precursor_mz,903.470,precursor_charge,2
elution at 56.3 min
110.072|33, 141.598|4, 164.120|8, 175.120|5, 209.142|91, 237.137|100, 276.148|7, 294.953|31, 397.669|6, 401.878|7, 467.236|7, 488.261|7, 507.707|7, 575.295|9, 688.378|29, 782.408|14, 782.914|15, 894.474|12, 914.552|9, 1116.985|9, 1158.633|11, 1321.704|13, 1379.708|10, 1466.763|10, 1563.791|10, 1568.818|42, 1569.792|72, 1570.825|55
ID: HVTFYQ[+0.9840]DLILSAGQGR
Probability correct: 0.90
Other candidates: none found
PTMs: deamidation on Q6 | Share of listed intensity explained: 58% | From protein: THO complex subunit 6 (THOC6, Q86W42) | Protein positions: 263-278 | Neutral mass: 1804.925 Da
Peak assignments:
110.072	Imm-H
175.120	y1
209.142	a2
237.137	b2
488.261	y5
575.295	y6
688.378	y7
894.474	precursor-H2O 2+
914.552	y9
1569.792	y14

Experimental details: The sample originates from Homo sapiens. The digesting enzyme was trypsin. Spectra were acquired by HCD fragmentation.